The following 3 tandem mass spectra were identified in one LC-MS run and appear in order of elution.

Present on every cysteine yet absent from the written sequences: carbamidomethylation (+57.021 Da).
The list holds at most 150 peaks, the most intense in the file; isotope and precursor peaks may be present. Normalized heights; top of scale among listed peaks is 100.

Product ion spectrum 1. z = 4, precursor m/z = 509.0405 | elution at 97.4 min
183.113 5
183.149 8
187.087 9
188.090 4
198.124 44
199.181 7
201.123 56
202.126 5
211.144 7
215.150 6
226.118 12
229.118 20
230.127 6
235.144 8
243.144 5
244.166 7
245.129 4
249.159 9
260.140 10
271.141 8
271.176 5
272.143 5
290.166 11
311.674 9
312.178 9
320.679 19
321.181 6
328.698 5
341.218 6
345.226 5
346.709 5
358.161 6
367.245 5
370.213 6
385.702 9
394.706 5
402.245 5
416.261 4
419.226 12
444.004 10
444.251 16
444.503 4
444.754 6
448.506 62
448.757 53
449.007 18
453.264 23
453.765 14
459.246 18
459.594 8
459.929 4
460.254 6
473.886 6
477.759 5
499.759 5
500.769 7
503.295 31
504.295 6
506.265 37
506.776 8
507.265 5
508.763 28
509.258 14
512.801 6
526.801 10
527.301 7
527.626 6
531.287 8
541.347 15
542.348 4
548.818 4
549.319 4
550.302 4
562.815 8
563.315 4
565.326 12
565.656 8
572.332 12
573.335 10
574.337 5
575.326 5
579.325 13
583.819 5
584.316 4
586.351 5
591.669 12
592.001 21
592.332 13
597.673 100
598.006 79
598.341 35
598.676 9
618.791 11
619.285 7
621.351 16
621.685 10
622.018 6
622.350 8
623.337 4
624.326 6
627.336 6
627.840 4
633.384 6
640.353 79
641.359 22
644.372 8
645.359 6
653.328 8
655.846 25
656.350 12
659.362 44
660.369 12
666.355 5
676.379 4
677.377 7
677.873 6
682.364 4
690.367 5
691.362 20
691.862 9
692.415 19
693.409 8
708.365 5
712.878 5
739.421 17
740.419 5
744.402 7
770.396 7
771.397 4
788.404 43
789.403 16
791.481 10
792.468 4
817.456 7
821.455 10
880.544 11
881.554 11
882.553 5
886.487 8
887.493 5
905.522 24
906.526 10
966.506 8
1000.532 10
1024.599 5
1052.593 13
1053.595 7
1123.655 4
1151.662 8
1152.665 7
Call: [Carbamyl]-KAPIRPDIVNFVHTNLR
Assignment confidence: 95%
Share of listed intensity explained: 41%
Source protein: Large ribosomal subunit protein uL4 (RPL4, P36578)
Peak labels: 597.673 y15+++, 598.006 y15+++ M+1, 640.353 y5+, 448.506 y15++++, 448.757 y15++++ M+1, 598.341 y15+++ M+2, 503.295 y4+, 655.846 y11-NH3++, 641.359 y5+ M+1, 320.679 y5++, 449.007 y15++++ M+2, 739.421 y6+, 621.351 y16+++, 579.325 internal-PIRPD, 565.326 y14+++, 656.350 y11-NH3++ M+1, 226.118 b2-NH3+, 821.455 b7+, 621.685 y16+++ M+1, 1000.532 y8+, 598.676 y15+++ M+3, 311.674 y5-H2O++, 565.656 y14+++ M+1, 886.487 y7+, 622.350 y16+++ M+3, 500.769 y8++, 215.150 a2+, 504.295 y4+ M+1, 321.181 y5++ M+1, 460.254 internal-VNFV, 370.213 y6++, 527.626 y13+++, 622.018 y16+++ M+2, 271.176 y2-NH3+, 243.144 b2+, 887.493 y7+ M+1, 712.878 y12++, 402.245 y3+, 740.419 y6+ M+1, 367.245 internal-PIR, 550.302 y9++

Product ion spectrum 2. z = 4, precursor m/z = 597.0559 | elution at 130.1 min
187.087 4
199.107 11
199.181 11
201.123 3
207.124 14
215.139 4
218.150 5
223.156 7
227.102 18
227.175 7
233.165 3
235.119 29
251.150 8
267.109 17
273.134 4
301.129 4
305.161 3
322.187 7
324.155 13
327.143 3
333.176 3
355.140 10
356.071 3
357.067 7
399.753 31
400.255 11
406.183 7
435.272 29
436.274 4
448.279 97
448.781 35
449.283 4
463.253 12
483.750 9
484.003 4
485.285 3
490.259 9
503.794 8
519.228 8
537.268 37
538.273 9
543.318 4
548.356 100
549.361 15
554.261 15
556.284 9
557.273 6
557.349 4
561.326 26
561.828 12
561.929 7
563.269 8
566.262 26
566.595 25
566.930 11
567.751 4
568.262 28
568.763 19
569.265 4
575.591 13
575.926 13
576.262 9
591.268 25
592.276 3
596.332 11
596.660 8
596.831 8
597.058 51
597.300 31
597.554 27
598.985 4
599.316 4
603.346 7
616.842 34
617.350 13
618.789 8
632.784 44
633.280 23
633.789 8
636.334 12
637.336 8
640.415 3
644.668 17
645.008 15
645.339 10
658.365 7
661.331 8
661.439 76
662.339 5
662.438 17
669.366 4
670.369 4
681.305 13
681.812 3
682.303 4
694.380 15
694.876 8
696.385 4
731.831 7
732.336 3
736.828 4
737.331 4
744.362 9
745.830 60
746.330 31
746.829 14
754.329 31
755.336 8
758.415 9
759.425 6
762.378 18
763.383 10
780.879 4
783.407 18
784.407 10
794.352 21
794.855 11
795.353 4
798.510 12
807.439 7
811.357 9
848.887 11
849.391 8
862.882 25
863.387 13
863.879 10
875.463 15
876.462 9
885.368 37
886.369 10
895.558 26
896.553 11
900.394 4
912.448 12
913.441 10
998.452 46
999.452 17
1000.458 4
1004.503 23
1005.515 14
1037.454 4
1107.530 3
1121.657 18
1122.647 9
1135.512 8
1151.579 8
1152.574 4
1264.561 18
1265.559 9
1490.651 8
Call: [Gln->pyro-Glu]-QGWVHYMIHEPEPHILLFR
Assignment confidence: 99%
Share of listed intensity explained: 68%
Source protein: Cyclin-dependent kinases regulatory subunit 1 (CKS1B, P61024)
Peak labels: 548.356 y4+, 448.279 y7++, 661.439 y5+, 745.830 b12++, 597.058 precursor++++, 998.452 b8+, 632.784 b10++, 885.368 b7+, 448.781 y7++ M+1, 616.842 y10-H2O++, 754.329 b6+, 399.753 y6++, 746.330 b12++ M+1, 435.272 y3+, 235.119 internal-PH, 568.262 b9++, 561.326 y9++, 895.558 y7+, 591.268 b5+, 862.882 b14++, 633.280 b10++ M+1, 794.352 b13++, 568.763 b9++ M+1, 1121.657 y9+, 1264.561 b10+, 227.102 internal-EP, 267.109 internal-HE, 662.438 y5+ M+1, 999.452 b8+ M+1, 644.668 y15+++, 549.361 y4+ M+1, 694.380 y11++, 645.008 y15+++ M+1, 746.829 b12++ M+2, 207.124 internal-PH-CO, 863.387 b14++ M+1, 575.926 b14+++ M+1, 324.155 internal-PEP, 681.305 b11++, 575.591 b14+++, 798.510 y6+, 561.828 y9++ M+1, 463.253 y11+++, 794.855 b13++ M+1, 199.107 internal-EP-CO, 400.255 y6++ M+1, 199.181 internal-IL-CO, 355.140 b3+, 886.369 b7+ M+1, 645.339 y15+++ M+2, 1265.559 b10+ M+1, 576.262 b14+++ M+2, 563.269 a5+, 251.150 internal-IH, 503.794 y8-H2O++, 755.336 b6+ M+1, 1490.651 b12+, 1135.512 b9+, 694.876 y11++ M+1, 227.175 internal-IL, 807.439 y13-H2O++, 322.187 y2+, 223.156 internal-IH-CO, 599.316 y14+++ M+1, 436.274 y3+ M+1, 795.353 b13++ M+2, 598.985 y14+++, 569.265 b9++ M+2, 273.134 internal-HY-CO, 737.331 b12-H2O++ M+1, 301.129 internal-HY, 736.828 b12-H2O++, 1000.458 b8+ M+2, 449.283 y7++ M+2, 592.276 b5+ M+1, 305.161 y2-NH3+, 681.812 b11++ M+1, 327.143 a3+

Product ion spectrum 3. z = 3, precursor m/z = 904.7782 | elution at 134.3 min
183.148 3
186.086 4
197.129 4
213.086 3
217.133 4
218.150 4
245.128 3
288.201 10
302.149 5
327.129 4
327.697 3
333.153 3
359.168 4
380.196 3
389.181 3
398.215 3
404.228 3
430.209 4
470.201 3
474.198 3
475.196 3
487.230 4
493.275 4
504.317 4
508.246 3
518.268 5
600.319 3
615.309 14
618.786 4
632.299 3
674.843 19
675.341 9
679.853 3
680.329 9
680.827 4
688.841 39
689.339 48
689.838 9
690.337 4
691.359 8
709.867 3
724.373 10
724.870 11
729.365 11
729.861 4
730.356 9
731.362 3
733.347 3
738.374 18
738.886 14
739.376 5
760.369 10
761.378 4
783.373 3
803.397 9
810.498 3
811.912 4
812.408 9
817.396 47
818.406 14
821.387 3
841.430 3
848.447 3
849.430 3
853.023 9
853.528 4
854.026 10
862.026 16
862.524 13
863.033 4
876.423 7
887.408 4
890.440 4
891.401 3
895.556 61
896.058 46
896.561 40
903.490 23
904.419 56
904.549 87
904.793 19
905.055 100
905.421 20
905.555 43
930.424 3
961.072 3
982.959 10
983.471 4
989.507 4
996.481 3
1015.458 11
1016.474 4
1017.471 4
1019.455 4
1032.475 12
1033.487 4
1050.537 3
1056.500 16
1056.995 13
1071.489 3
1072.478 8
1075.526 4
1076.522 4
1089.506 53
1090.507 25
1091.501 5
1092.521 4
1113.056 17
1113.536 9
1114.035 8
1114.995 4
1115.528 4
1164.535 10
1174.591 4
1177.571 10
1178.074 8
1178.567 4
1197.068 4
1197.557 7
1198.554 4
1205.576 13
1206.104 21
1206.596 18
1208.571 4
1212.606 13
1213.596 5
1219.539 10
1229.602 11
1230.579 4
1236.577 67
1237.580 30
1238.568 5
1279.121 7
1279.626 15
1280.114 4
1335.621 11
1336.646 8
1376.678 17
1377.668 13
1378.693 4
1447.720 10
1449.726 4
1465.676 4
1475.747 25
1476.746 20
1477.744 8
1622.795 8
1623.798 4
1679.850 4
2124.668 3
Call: GPFGQIFRPDNFVFGQSGAGNNWAK as its M+1 isotope
Assignment confidence: 90%
Share of listed intensity explained: 45%
Peak labels: 1236.577 y12+, 1089.506 y11+, 689.339 y6+, 817.396 y8+, 688.841 b12++, 1237.580 y12+ M+1, 1090.507 y11+ M+1, 1475.747 b13+, 1476.746 b13+ M+1, 738.374 b13++, 1113.056 y20++, 1376.678 b12+, 1056.500 y19++, 1279.626 y23++ M+1, 818.406 y8+ M+1, 615.309 b11++, 1056.995 y19++ M+1, 1205.576 y22++, 1032.475 y10+, 1015.458 y10-NH3+, 1335.621 y13+, 729.365 b7-H2O+, 1229.602 b11+, 982.959 y18++, 760.369 y7+, 1219.539 y12-NH3+, 812.408 b14++ M+1, 730.356 b7-NH3+, 803.397 b14-NH3++, 680.329 b12-NH3++, 1622.795 b14+, 1072.478 y11-NH3+, 1477.744 b13+ M+2, 1279.121 y23++, 302.149 b3+, 1091.501 y11+ M+2, 518.268 y4+, 1238.568 b23-H2O++, 761.378 y7+ M+1, 618.786 y12++, 690.337 y6+ M+1, 327.129 internal-PDN, 1197.068 y22-NH3++, 217.133 internal-PF-CO, 1623.798 b14+ M+1, 186.086 internal-GQ, 430.209 internal-PFGQ, 887.408 y9-NH3+, 811.912 b14++, 1465.676 y14-NH3+, 680.827 b12-NH3++ M+1, 1033.487 y10+ M+1, 218.150 y2+, 1679.850 b15+, 487.230 b5+, 359.168 b4+, 333.153 internal-FGQ, 1071.489 y11-H2O+, 733.347 y14-NH3++, 404.228 y3+, 474.198 internal-PDNF, 600.319 b6+, 213.086 internal-PD, 470.201 b5-NH3+, 245.128 internal-PF, 731.362 b7-NH3+ M+1

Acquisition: The sample material stems from Homo sapiens. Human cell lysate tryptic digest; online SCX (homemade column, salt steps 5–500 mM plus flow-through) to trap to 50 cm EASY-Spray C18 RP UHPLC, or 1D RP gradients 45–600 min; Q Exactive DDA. Experimental condition: run type: fraction series; material: cell lysate tryptic digest; method: 2D SCX-RP UHPLC-MS/MS, long gradients; fraction: SCX 500 mM salt step. These are HCD spectra.